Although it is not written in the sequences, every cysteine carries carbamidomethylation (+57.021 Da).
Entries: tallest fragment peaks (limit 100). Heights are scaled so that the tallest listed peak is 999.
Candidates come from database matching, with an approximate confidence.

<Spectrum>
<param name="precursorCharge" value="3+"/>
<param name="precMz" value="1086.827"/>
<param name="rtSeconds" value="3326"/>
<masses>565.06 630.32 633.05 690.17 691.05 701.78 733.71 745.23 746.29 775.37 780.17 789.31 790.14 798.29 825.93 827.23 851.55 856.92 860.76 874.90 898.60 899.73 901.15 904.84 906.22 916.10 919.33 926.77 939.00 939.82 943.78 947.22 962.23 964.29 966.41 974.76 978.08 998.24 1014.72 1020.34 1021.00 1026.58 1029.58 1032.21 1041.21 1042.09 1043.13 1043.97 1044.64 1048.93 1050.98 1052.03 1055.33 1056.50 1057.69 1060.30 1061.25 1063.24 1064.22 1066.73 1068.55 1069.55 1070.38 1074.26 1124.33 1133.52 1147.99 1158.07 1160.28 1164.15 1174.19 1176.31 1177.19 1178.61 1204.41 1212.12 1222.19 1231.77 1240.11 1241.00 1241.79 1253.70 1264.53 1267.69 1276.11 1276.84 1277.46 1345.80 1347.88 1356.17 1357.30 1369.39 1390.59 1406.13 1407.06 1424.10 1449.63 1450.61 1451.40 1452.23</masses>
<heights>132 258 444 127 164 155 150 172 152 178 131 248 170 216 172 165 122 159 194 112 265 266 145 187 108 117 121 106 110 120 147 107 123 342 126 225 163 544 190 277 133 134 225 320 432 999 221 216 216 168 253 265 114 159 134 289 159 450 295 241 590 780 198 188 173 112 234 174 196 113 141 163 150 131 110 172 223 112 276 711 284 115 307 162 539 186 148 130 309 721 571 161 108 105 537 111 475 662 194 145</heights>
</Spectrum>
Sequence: AGACSTCAGQLVSGEVDQ[Deamidated]SDGSFLDDNQIKK, probability 0.50; else AGACSTCAGQLVSGEVDQSDGSFLDDN[Deamidated]QIKK, probability 0.15; else AGACSTCAGQLVSGEVDQSDGSFLDDNQIKK isolated at M+1, probability 0.10; else AGACSTCAGQ[Deamidated]LVSGEVDQSDGSFLDDNQIKK, probability 0.10
Ion assignments (first sequence): y5+ 630.32, y6+ 745.23, y11+ 1264.53, y11++ 633.05, y19++ 1042.09, y21++ 1147.99, y22++ 1212.12, y23++ 1241.00, y24++ 1276.11, y25++ 1356.17, y26++ 1407.06, y27++ 1450.61, y30+++ 1063.24, b10+ 964.29, b12+ 1176.31, b15+ 1449.63, b21++ 1026.58, b20++ or y18++ 998.24, b12+ iso1 1177.19

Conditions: The peptides result from digestion with trypsin. Which fragmentation method? CID. Expect fragment mass errors of up to 0.5 m/z.